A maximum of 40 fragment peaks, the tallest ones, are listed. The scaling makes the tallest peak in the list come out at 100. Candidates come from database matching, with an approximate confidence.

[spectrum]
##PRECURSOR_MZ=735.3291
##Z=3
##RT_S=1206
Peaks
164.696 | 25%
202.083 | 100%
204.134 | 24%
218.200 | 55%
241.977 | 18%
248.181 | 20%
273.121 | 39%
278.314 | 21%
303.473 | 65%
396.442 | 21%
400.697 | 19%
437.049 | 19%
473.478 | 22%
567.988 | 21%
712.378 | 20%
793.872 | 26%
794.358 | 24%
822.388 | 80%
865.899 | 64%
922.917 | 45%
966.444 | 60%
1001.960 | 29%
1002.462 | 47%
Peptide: SNASNSGGGGTGHHDGVSHAAAAGK
Match probability: 90%
Mods: none | Chemical formula: C86H134N34O35 | Calculated monoisotopic mass: 2202.9751 Da | Share of listed intensity explained: 62% | Bond coverage: 8 of 24 | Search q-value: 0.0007 | Taxon: Drosophila melanogaster | Measured neutral mass: 2202.965 Da | Order taken from the database: S1-N2, G8-V17, S18-A23, G24-K25
Annotation: b2 202.083, y19^2 822.388, y20^2 865.899, y22^2 966.444, y23^2+i 1002.462, y21^2 922.917, b3 273.121, y23^2 1001.960, y18^2 793.872, y2 204.134, y8 712.378

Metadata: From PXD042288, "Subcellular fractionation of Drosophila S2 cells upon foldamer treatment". Sampled organism(s): Drosophila melanogaster. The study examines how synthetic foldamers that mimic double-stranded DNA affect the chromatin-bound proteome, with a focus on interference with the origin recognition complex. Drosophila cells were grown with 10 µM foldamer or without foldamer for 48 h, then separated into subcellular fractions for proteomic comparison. The sample: material: cultured cells; medium: Schneider's Drosophila medium; time: 48 h. The protein sample was treated with trypsin for digestion. Acquired on Q Exactive HF with HCD.